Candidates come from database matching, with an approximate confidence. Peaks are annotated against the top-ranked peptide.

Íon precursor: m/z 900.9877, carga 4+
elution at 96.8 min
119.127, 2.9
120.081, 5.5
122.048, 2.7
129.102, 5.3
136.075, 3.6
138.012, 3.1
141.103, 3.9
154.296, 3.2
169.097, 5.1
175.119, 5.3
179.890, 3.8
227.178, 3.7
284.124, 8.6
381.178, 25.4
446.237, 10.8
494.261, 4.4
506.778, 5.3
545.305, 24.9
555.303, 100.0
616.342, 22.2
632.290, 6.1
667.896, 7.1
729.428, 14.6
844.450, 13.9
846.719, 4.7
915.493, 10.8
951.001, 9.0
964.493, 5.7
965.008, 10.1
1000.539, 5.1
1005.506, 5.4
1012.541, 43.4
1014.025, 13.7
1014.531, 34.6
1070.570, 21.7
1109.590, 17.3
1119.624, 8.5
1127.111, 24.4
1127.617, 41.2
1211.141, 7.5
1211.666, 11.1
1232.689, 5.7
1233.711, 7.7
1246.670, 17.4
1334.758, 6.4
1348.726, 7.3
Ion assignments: 175.119 y1 | 446.237 y4 | 545.305 y5 | 616.342 y6 | 729.428 y7 | 844.450 y8 | 915.493 y9 | 1012.541 y10 | 506.778 y10(2+) | 1109.590 y11 | 555.303 y11(2+) | 1348.726 y14 | 632.290 b7 | 964.493 b18(2+) | 1014.025 b19(2+) | 1070.570 b20(2+) | 1127.111 b21(2+) | 1246.670 b24(2+) | 1005.506 b19-NH3(2+) | 141.103 int. PA-CO | 169.097 int. PA | 227.178 int. LL | 284.124 int. PAD | 381.178 int. PPAD | 494.261 int. PPADL | 136.075 immonium Y | 1127.617 b21(2+) 13C
Best match: SSSAGELLYLPIKDTNTHVILPAAPPADLAVSPSR 90%
PTMs: none; Molecular formula: C161H262N42O51; Calculated monoisotopic mass: 3599.9199 Da; Explained intensity: 76%; Cleavages seen: 14 of 34; Species: Toxoplasma gondii; Observed mass: 3599.922 Da

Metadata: The analysed material came from Toxoplasma gondii ME49. Sample details: strain: ME49; extract: in-gel tryptic digest. The proteins were cleaved with trypsin. Which instrument? Orbitrap Eclipse.